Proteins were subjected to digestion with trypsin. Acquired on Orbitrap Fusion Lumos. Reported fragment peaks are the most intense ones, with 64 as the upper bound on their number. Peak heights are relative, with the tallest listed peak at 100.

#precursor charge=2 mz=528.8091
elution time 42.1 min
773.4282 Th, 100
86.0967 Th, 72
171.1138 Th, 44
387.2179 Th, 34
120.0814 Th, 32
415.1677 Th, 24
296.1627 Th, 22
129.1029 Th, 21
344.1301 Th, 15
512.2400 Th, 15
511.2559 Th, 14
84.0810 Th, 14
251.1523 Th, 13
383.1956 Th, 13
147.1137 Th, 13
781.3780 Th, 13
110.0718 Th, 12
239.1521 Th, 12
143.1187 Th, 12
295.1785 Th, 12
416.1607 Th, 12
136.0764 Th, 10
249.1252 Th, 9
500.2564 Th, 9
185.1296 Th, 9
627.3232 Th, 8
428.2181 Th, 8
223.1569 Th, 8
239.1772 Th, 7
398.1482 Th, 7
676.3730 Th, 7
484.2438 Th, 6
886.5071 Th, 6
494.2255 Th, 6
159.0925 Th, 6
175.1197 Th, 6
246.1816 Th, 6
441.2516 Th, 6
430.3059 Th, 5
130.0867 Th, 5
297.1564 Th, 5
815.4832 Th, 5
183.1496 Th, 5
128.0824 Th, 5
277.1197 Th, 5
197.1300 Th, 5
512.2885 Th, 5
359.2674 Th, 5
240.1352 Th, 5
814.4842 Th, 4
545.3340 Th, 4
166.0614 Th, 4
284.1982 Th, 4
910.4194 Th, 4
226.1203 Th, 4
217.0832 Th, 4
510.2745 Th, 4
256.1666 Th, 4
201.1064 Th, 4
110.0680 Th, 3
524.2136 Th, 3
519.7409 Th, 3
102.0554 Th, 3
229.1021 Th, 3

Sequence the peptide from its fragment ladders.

Neutral mass 1055.604 Da (precursor m/z 528.8091, 2+).

Starting from water plus a proton (19.018), the y series reads from the C-terminus:
y1 147.1137: +128.0959 = K
y2 246.1816: +99.0679 = V
y3 359.2674: +113.0858 = L/I
y4 430.3059: +71.0385 = A
y5 545.3340: +115.0281 = D
y6 676.3730: +131.0390 = M
y7 773.4282: +97.0552 = P
y8 886.5071: +113.0789 = L/I
The whole peptide (MH+) lies 170.10 above the last y ion, matching a gap that fits A + V, or G + L/I (order open)

Stepping through the b ions from the N-terminus, beginning from a proton (1.007):
b2 171.1138: +170.1065 = a gap that fits A + V, or G + L/I (order open)
b3 284.1982: +113.0844 = L/I
b5 512.2885: +228.0903 = a gap that fits M + P, or N + N (order open)
b6 627.3232: +115.0347 = D

The steps fix <gap 170.1065>LPMDALVK, where a mass stands for residues that they leave open. Leu and Ile weigh the same, so both are written L.

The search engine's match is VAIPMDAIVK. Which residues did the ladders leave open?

VA weighs 170.106, for the gap of 170.1065.
Whole peptide: calculated 1055.605 Da, measured 1055.604.

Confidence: 99%
Annotation:
147.1137	y1 +K
246.1816	y2 +V
359.2674	y3 +I
430.3059	y4 +A
545.3340	y5 +D
676.3730	y6 +M
773.4282	y7 +P
387.2179	y7(2+)
886.5071	y8 +I
171.1138	b2 +VA
284.1982	b3 +I
512.2885	b5 +PM
627.3232	b6 +D
129.1029	y1-H2O
130.0867	y1-NH3
143.1187	a2
185.1296	int AI
201.1064	int PM-CO
229.1021	int PM
344.1301	int PMD
415.1677	int PMDA
84.0810	immonium K-NH3
86.0967	immonium L/I